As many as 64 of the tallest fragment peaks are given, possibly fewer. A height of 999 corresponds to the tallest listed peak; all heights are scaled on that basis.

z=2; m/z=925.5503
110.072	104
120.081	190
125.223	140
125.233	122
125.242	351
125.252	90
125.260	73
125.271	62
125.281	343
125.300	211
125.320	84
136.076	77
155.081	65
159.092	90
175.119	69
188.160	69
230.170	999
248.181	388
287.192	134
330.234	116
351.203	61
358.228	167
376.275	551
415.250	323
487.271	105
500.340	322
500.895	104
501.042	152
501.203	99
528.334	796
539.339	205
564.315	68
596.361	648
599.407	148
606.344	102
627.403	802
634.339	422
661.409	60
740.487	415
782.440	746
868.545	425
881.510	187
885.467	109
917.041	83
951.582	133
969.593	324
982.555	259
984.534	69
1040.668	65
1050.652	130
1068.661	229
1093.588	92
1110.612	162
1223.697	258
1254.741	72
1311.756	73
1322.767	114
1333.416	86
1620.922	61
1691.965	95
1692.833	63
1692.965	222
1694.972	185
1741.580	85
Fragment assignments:
136.076  immonium Y
159.092  immonium W
230.170  intact tag
287.192  b1+
330.234  a2+
358.228  b2+
376.275  y1+
415.250  b3+
500.340  a4+
528.334  b4+
539.339  y2+
596.361  y3+
599.407  a5+
627.403  b5+
740.487  b6+
782.440  y4+
868.545  b7+
881.510  y5+
917.041  precursor-NH3++
951.582  b8-H2O+
969.593  b8+
982.555  y6+
1040.668  a9+
1050.652  b9-H2O+
1068.661  b9+
1093.588  y7-NH3+
1110.612  y7+
1223.697  y8+
1254.741  b10+
1311.756  b11+
1322.767  y9+
First choice: [TMT6plex]-GAGLVLQTVWGYK[TMT6plex]
Reliability: 99%
Mods: a TMT 6/10/11-plex tag on the N-terminus and a TMT 6/10/11-plex tag on K13; Chemical formula: C82[13C]8H142N18[15N]2O21; Matched intensity: 67%; Bonds covered: 12 of 12; Source protein: Catenin (cadherin-associated protein), delta 1 (ctnnd1, A0A8C5BYQ7)

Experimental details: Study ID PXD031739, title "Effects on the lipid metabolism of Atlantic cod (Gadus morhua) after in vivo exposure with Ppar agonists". The sample under study is from Gadus morhua. Recorded for this sample: material: liver. The digestion used trypsin. Fragmentation by HCD; spectra measured on Q Exactive.